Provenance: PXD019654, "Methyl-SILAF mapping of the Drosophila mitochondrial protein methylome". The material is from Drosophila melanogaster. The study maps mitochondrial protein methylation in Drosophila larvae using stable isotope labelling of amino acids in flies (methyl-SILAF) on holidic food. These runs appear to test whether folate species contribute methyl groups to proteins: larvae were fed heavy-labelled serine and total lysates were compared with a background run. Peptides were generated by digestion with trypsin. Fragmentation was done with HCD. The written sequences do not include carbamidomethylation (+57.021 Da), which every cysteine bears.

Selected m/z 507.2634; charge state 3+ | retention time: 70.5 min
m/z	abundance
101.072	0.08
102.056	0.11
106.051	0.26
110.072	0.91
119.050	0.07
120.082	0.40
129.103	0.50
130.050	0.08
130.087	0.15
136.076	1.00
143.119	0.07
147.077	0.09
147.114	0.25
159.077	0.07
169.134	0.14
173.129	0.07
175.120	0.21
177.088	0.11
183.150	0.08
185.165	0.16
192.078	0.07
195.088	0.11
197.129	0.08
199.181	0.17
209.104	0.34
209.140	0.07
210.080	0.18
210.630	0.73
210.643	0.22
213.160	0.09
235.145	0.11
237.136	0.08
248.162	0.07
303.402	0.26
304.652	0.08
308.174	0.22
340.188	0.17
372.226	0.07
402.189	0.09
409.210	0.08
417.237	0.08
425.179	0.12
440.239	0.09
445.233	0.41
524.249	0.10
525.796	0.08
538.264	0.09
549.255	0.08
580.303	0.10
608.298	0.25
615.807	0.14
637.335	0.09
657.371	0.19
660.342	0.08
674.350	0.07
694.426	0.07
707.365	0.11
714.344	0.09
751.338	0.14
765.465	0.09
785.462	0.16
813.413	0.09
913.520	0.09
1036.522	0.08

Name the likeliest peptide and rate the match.
AHVHYVVTEHGIAS (confident, 99%)

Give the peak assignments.
102.06: Imm-E | 106.05: y1 | 110.07: Imm-H | 136.08: Imm-Y | 159.08: y2-H2O | 177.09: y2 | 209.10: b2 | 304.65: b5^2 | 308.17: b3 | 417.24: a4 | 425.18: internal-TEHG | 445.23: b4 | 580.30: a5 | 608.30: b5 | 615.81: b11^2 | 707.37: b6 | 714.34: y7 | 813.41: y8 | 1036.52: b9

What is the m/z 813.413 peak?
Identity of m/z 813.413: y8 - the last 8 residues (VTEHGIAS), charge 1+.

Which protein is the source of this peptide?
GM14349p (anon-WO0153538.36, Q9VAC1), residues 424 to 437.

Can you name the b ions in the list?
b2, b3, b4, b5, b6, b9 and b11.